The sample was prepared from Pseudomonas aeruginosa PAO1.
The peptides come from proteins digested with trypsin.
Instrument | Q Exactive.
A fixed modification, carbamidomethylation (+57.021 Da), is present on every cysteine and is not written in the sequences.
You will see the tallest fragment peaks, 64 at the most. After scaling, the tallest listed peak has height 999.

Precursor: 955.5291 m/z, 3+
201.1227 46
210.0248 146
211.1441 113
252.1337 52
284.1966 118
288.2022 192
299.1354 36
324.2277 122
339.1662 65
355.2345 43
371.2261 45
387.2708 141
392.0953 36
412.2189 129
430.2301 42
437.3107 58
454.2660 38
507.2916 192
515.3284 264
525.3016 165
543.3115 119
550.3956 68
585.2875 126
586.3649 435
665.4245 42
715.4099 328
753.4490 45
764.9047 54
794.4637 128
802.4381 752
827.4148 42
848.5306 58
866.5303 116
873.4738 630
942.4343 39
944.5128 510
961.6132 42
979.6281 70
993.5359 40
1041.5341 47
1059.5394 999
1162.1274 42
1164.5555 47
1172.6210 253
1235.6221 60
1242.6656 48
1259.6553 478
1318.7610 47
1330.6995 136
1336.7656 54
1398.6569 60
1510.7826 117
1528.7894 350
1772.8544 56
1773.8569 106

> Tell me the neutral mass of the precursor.
2863.565 Da = 3 × (m/z − 1.00728).

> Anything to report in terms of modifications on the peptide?
No reportable modification.

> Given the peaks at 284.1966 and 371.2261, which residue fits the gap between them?
Taking the difference yields 87.0295, in agreement with serine (S), residue mass 87.0320.

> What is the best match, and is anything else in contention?
GLLSTAPLLLLDEPTASLDAASEAQVLR [0.99]

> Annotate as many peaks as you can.
288.2022 y2, 387.2708 y3, 515.3284 y4, 586.3649 y5, 715.4099 y6, 802.4381 y7, 873.4738 y8, 944.5128 y9, 1059.5394 y10, 1172.6210 y11, 1259.6553 y12, 1330.6995 y13, 1528.7894 y15, 764.9047 y15²⁺, 1772.8544 y17, 284.1966 b3, 371.2261 b4, 543.3115 b6, 753.4490 b8, 866.5303 b9, 1336.7656 b13, 1041.5341 y10-H2O, 1510.7826 y15-H2O, 454.2660 b5-H2O, 525.3016 b6-H2O, 848.5306 b9-H2O, 961.6132 b10-H2O, 1318.7610 b13-H2O, 201.1227 internal LS, 211.1441 internal PL, 324.2277 internal PLL, 437.3107 internal PLLL, 550.3956 internal PLLLL, 585.2875 internal PTASLD, 665.4245 internal PLLLLD, 1773.8569 y17 13C